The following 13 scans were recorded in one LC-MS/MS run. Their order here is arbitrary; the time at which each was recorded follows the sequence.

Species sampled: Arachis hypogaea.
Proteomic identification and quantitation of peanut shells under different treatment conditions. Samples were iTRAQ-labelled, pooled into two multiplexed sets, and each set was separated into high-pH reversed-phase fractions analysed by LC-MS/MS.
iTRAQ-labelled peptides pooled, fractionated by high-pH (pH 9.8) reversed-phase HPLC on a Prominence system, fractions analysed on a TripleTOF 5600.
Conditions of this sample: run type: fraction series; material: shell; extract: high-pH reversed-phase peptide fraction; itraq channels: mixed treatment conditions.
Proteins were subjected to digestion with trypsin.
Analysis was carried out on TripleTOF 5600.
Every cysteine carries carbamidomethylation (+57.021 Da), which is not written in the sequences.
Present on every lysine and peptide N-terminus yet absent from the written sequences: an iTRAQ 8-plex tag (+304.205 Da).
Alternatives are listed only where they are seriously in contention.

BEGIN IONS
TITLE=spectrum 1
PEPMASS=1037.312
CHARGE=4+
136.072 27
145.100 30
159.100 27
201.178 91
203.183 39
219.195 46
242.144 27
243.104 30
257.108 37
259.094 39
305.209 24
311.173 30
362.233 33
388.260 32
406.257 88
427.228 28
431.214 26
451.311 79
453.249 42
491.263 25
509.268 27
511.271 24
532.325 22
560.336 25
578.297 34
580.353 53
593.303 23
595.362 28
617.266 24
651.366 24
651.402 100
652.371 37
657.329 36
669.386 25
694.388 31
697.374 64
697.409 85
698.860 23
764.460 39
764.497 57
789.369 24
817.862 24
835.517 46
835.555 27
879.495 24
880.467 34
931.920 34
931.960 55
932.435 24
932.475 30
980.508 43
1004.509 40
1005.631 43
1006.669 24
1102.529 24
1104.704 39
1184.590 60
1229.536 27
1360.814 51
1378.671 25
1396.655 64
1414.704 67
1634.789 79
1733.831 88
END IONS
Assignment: TPGHPENFETYGVEVTTGPLGQGIANAVGLALAEK
P(correct): 99%
Peak assignments: 406.257 b1 | 431.214 internal-EVTT | 451.311 y1 | 453.249 b6-H2O 2+ | 560.336 b3 | 580.353 y2 | 651.402 y3 | 657.329 b9 2+ | 764.497 y4 | 789.369 b11 2+ | 835.517 y5 | 931.960 b14 2+ | 1005.631 y7 | 1102.529 b18-NH3 2+ | 1104.704 y8 | 1184.590 b8 | 1360.814 y11 | 1396.655 b10-H2O | 1414.704 b10 | 1634.789 b12 | 1733.831 b13
Eluted at 57.3 min

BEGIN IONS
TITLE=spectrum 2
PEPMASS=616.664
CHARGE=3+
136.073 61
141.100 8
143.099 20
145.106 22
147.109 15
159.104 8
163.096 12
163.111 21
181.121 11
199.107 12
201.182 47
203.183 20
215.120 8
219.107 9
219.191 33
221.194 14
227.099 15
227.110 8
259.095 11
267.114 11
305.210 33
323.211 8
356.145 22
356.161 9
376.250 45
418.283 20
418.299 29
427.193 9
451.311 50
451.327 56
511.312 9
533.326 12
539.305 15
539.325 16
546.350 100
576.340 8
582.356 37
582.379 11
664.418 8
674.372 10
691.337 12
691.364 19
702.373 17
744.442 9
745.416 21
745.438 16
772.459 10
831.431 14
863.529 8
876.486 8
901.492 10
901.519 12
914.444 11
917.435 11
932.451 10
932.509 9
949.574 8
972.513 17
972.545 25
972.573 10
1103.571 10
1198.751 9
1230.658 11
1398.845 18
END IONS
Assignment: LQPEEAMYMK
P(correct): 99%
Peak assignments: 136.073 Y immonium | 305.210 cleaved tag | 356.145 internal-PEE | 418.299 b1 | 451.311 y1 | 546.350 b2 | 582.356 y2 | 745.416 y3 | 772.459 b4 | 901.492 b5 | 972.545 b6 | 1103.571 b7
Eluted at 24.3 min

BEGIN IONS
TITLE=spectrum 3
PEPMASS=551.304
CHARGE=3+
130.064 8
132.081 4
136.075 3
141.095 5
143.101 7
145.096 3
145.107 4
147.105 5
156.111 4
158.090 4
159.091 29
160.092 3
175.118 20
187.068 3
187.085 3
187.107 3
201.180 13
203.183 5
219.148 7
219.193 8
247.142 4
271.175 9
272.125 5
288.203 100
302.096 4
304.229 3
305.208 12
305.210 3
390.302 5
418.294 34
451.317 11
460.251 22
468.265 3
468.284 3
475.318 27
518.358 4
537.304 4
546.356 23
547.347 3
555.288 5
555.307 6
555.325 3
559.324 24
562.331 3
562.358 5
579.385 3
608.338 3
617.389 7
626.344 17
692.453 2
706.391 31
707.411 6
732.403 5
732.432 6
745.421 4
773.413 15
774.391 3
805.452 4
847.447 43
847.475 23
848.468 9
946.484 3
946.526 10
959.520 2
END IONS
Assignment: IGAADDVFVGDIR
P(correct): 99%
Peak assignments: 158.090 y1-NH3 | 175.118 y1 | 219.148 internal-VF-CO | 247.142 internal-VF | 271.175 y2-NH3 | 272.125 internal-VGD | 288.203 y2 | 302.096 internal-ADD | 390.302 a1 | 418.294 b1 | 460.251 y4 | 475.318 b2 | 518.358 a3 | 546.356 b3 | 559.324 y5 | 617.389 b4 | 706.391 y6 | 732.432 b5 | 805.452 y7 | 847.447 b6 | 946.526 b7
Eluted at 35.9 min

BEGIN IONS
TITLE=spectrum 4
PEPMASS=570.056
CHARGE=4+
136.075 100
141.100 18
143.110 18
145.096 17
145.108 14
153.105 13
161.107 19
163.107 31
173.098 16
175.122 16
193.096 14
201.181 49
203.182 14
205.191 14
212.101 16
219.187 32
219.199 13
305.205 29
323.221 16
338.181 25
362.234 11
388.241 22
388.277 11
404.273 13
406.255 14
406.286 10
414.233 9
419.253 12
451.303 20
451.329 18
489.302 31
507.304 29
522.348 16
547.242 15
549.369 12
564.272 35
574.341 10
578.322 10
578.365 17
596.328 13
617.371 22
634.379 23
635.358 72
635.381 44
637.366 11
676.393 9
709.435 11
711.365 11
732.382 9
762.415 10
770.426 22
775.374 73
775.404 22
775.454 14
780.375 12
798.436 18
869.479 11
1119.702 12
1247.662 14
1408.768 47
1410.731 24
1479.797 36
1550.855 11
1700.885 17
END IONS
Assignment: TTAGYAGGSKPNPEYR
P(correct): 99%
Peak assignments: 136.075 Y immonium | 175.122 y1 | 338.181 y2 | 406.255 b1 | 489.302 b2-H2O | 507.304 b2 | 547.242 y4-NH3 | 564.272 y4 | 634.379 internal-GGSK | 635.358 b4 | 775.374 y6 | 798.436 b5 | 869.479 b6 | 1408.768 y10 | 1479.797 y11
Eluted at 6.2 min

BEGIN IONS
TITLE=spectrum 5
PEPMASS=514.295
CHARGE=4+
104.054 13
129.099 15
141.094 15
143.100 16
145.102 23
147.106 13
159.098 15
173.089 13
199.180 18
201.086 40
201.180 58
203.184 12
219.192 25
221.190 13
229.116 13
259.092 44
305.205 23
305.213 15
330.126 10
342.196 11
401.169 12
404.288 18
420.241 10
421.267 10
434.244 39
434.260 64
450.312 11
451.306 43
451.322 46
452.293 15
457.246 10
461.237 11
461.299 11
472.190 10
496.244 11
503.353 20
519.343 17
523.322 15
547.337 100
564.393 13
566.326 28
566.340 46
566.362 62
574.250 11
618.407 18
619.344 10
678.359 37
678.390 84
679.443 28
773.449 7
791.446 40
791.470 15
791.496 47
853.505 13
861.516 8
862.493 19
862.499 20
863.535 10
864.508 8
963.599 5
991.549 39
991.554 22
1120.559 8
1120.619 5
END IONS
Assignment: ELMLAEEAALLDK
P(correct): 99%
Peak assignments: 104.054 M immonium | 305.213 cleaved tag | 401.169 internal-AEEA | 434.260 b1 | 451.322 y1 | 519.343 a2 | 523.322 y7-H2O 2+ | 547.337 b2 | 566.340 y2 | 678.390 b3 | 679.443 y3 | 773.449 b4-H2O | 791.470 b4 | 862.499 b5 | 863.535 y5 | 991.549 b6
Eluted at 49.6 min

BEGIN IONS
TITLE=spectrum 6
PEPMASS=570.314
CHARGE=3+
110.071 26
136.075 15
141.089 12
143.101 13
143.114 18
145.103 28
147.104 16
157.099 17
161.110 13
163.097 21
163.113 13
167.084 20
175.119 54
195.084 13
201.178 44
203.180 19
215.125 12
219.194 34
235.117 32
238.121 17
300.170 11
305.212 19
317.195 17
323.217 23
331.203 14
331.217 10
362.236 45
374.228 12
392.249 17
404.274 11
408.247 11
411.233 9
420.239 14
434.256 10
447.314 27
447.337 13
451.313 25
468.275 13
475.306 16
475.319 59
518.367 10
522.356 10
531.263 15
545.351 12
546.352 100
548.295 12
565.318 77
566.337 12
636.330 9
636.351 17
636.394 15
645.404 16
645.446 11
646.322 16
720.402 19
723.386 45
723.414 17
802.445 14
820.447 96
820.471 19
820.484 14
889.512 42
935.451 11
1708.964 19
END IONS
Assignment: GLAVEDPSAPHGVR
P(correct): 99%
Peak assignments: 110.071 H immonium | 175.119 y1 | 235.117 internal-PH | 305.212 cleaved tag | 331.203 y3 | 362.236 b1 | 468.275 y4 | 475.319 b2 | 518.367 a3 | 546.352 b3 | 548.295 y5-NH3 | 565.318 y5 | 636.351 y6 | 723.386 y7 | 802.445 y8-H2O | 820.447 y8 | 935.451 y9
Eluted at 8.9 min

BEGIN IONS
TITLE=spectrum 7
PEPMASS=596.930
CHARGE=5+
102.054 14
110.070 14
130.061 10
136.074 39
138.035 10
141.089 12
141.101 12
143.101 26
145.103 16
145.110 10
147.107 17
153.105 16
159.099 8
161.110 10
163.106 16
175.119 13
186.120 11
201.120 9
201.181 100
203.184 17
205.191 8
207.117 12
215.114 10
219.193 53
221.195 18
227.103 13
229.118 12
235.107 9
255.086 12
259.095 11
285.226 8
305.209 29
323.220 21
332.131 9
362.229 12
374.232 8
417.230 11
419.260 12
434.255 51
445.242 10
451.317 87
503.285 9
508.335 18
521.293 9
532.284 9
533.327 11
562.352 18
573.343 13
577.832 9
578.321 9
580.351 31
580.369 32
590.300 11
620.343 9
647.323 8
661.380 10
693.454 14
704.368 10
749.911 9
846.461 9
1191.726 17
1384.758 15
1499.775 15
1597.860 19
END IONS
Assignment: ESSGGKTENVLDSFEVLEK
P(correct): 99%
Peak assignments: 102.054 E immonium | 434.255 b1 | 451.317 y1 | 503.285 b2-H2O | 521.293 b2 | 562.352 y2-H2O | 577.832 b6 2+ | 578.321 y7 2+ | 580.369 y2 | 590.300 b3-H2O | 647.323 b4-H2O | 693.454 y3 | 749.911 b9 2+ | 1384.758 b8 | 1597.860 b10
Eluted at 37.2 min

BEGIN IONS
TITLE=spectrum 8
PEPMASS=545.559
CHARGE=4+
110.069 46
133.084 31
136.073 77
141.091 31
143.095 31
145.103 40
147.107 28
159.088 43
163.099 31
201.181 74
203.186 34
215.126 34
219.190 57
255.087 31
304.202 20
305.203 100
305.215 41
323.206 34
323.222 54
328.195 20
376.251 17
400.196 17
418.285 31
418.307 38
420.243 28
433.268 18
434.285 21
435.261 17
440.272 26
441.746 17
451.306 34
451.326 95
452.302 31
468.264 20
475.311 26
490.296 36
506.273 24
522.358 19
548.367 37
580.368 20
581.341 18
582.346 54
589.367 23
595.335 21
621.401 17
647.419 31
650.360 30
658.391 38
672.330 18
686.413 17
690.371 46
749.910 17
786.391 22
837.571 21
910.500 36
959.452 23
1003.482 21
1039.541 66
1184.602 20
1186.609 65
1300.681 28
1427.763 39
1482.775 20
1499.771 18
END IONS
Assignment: GQVSPHEFLQAVMK
P(correct): 99%
Peak assignments: 110.069 H immonium | 305.215 cleaved tag | 434.285 y1-NH3 | 451.326 y1 | 490.296 b2 | 589.367 b3 | 650.360 b9 2+ | 658.391 b4-H2O | 749.910 b11 2+ | 910.500 b6 | 1039.541 b7 | 1186.609 b8 | 1427.763 b10
Eluted at 33.6 min

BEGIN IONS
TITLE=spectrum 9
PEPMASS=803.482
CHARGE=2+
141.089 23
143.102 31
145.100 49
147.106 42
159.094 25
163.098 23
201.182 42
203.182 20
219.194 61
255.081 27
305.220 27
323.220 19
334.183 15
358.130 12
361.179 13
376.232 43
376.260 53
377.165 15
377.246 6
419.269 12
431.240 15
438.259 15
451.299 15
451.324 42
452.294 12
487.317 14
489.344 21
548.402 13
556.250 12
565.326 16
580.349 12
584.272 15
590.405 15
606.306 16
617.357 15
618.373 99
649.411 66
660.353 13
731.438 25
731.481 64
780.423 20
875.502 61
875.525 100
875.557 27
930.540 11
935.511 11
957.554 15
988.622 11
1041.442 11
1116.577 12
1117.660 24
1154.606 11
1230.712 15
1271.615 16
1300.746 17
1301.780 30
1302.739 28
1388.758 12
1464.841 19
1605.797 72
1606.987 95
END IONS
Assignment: ALEIPEPTK
P(correct): 95%
Peak assignments: 438.259 y5 2+ | 451.324 y1 | 618.373 b3 | 649.411 y3 | 875.525 y5 | 957.554 b6 | 1117.660 y7 | 1230.712 y8
Eluted at 20.4 min

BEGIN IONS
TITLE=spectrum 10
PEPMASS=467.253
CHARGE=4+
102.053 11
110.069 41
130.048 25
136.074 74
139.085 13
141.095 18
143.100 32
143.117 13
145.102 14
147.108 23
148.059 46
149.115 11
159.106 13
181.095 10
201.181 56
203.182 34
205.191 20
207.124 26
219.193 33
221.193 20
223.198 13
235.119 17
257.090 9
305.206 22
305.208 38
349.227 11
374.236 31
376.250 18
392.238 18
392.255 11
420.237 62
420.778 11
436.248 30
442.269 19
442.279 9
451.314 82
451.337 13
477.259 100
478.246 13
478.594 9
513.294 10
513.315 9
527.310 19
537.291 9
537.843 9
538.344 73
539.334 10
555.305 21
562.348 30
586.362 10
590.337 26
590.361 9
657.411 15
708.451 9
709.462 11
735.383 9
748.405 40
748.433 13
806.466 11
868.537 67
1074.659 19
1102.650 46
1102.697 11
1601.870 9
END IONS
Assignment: MKPHMAEVSVE
P(correct): 99%
Peak assignments: 102.053 E immonium | 110.069 H immonium | 130.048 y1-H2O | 148.059 y1 | 305.208 cleaved tag | 436.248 b1 | 478.594 b7 3+ | 868.537 b2 | 1074.659 a4 | 1102.650 b4 | 1601.870 b9-H2O
Eluted at 11.8 min

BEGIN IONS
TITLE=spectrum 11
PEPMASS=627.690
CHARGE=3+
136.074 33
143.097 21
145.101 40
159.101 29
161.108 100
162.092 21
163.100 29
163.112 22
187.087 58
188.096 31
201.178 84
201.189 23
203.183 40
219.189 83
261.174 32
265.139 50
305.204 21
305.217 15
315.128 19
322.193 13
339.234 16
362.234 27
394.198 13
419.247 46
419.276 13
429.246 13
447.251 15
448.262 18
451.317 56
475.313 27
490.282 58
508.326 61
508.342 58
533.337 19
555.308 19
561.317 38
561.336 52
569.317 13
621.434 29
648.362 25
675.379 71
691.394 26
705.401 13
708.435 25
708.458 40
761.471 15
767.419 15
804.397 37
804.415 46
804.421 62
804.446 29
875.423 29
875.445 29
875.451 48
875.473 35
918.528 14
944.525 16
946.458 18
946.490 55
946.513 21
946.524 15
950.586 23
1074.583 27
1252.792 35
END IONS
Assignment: NAANEAAQVSIGK
P(correct): 99%
Peak assignments: 315.128 internal-ANE | 419.247 b1 | 451.317 y1 | 508.342 y2 | 533.337 a3 | 561.336 b3 | 621.434 y3 | 675.379 b4 | 708.458 y4 | 804.415 b5 | 875.451 b6 | 946.490 b7
Eluted at 11.6 min

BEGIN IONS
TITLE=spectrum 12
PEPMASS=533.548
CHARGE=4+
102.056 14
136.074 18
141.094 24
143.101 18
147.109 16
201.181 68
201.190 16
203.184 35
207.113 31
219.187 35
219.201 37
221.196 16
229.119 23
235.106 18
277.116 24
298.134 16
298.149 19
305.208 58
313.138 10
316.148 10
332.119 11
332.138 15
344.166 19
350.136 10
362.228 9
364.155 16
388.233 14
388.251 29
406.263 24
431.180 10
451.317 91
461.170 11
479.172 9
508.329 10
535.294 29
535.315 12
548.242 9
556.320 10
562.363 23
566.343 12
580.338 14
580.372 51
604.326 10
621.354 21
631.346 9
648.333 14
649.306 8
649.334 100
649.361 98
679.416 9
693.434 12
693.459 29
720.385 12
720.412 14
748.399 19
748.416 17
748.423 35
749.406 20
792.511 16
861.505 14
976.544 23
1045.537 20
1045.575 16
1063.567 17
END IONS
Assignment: TENVLDSFEVLEK
P(correct): 99%
Peak assignments: 102.056 E immonium | 350.136 internal-DSF | 388.251 y4-NH3 2+ | 406.263 b1 | 451.317 y1 | 535.294 b2 | 580.372 y2 | 621.354 a3 | 631.346 b3-H2O | 649.334 b3 | 693.434 y3 | 748.416 b4 | 792.511 y4 | 861.505 b5 | 976.544 b6 | 1045.537 b7-H2O | 1063.567 b7
Eluted at 46.0 min

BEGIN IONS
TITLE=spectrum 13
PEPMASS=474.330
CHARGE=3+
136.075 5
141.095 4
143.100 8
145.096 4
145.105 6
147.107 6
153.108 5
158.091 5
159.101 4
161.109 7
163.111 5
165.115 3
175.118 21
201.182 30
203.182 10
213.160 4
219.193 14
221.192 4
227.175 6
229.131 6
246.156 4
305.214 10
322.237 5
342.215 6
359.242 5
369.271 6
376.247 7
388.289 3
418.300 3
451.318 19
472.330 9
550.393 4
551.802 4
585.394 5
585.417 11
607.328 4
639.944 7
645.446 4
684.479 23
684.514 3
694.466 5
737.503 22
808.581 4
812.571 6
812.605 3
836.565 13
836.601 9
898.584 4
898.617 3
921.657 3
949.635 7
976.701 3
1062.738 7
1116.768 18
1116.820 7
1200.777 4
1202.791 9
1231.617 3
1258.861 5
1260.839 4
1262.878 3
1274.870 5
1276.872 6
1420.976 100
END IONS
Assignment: KVIILAR
P(correct): 95%
Peak assignments: 158.091 y1-NH3 | 175.118 y1 | 229.131 y2-NH3 | 246.156 y2 | 305.214 cleaved tag | 342.215 y3-NH3 | 359.242 y3 | 472.330 y4 | 585.417 y5 | 684.479 y6 | 737.503 b1 | 808.581 a2 | 836.565 b2 | 921.657 a3 | 1062.738 b4 | 1420.976 parent
Eluted at 13.2 min